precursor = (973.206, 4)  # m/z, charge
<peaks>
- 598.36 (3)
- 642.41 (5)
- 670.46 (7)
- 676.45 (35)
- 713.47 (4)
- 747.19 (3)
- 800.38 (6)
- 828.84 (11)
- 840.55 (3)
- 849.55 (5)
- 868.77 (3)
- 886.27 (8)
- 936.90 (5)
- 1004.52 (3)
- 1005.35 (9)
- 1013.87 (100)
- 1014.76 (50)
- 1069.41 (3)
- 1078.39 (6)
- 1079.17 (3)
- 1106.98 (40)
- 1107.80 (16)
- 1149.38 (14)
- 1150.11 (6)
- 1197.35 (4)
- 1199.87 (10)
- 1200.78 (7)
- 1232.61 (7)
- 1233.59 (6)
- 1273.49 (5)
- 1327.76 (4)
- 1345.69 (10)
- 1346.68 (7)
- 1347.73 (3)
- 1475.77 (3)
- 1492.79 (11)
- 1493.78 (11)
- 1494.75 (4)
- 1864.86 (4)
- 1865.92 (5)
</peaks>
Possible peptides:
1. WDGSPVTSDTGEIFWGEPGTN(deam)GQHAFYQLIHQGTR [0.30]
2. WDGSPVTSDTGEIFWGEPGTNGQ(deam)HAFYQLIHQGTR [0.20]
3. WDGSPVTSDTGEIFWGEPGTNGQHAFYQ(deam)LIHQGTR [0.15]
The doubt is over which residue is modified.
Peak assignments, taking the likeliest candidate:
- y18^2, 1013.87
- y20^2, 1106.98
- y18^3, 676.45
- b14, 1492.79
- y14^2, 828.84
- b14 13C, 1493.78
- y21^2, 1199.87
- b13, 1345.69
- y15^2, 886.27
- b13 13C, 1346.68
- b12, 1232.61
- y19^2, 1078.39
- b12 13C, 1233.59
- b17 13C, 1865.92
- y22^2, 1273.49
- b6, 642.41
- b17, 1864.86
- b13-H2O, 1327.76
- y5, 598.36
- y18-H2O^2, 1004.52

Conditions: Sample source (organism): Cutibacterium granulosum DSM 20700. The protease here was trypsin. Which instrument and fragmentation? Orbitrap Fusion Lumos and CID. MS2 resolution: low (0.5 m/z tolerance).